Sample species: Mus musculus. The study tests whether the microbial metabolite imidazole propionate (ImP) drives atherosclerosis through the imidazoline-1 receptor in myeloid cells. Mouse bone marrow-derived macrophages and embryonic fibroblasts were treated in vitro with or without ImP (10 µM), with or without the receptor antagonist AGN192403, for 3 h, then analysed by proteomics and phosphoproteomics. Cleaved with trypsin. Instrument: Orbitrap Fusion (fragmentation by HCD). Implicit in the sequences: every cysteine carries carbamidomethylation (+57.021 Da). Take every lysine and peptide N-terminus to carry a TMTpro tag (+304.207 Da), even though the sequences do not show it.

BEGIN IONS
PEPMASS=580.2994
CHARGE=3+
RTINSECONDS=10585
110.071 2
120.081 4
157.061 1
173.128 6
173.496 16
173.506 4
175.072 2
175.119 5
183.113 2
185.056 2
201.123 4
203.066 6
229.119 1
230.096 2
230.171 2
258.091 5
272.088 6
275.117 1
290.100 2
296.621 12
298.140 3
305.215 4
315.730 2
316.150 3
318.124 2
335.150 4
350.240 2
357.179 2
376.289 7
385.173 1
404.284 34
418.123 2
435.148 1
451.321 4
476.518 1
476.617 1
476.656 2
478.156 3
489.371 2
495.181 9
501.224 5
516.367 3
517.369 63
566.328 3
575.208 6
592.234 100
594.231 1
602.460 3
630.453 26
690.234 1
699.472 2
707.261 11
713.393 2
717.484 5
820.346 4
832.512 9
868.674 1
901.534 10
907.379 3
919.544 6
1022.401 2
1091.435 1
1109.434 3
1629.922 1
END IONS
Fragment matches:
- y1, 175.12
- y2, 335.15
- y3, 495.18
- y4, 592.23
- y4^2, 296.62
- y5, 707.26
- y6, 820.35
- y7, 907.38
- y8, 1022.40
- y9, 1109.43
- b1, 404.28
- b2, 517.37
- b3, 630.45
- b4, 717.48
- b5, 832.51
- b6, 919.54
- y2-17, 318.12
- y3-17, 478.16
- y4-17, 575.21
- y5-17, 690.23
- y9-18, 1091.44
- b4-18, 699.47
- b6-18, 901.53
- a1, 376.29
- a2, 489.37
- a3, 602.46
- int IS-28, 173.13
- int SD-28, 175.07
- int IS-18, 183.11
- int SD-18, 185.06
- int IS, 201.12
- int SD, 203.07
- int LD, 229.12
- int PC-28, 230.10
- int PC, 258.09
- int SDS-18, 272.09
- int SDS, 290.10
- int ISD-18, 298.14
- int ISD, 316.15
- int PCC, 418.12
- tag ion, 305.22
Assignment: VLISDSLDPCCR
Confidence: firm, 99%
Modified residues: only the fixed ones; Calculated monoisotopic mass: 1737.8714 Da; Mass error: +2.8 ppm; Bonds covered: 11 of 11; Protein's organism: Mus musculus; Neutral mass: 1737.876 Da; Order not shown by the fragments: none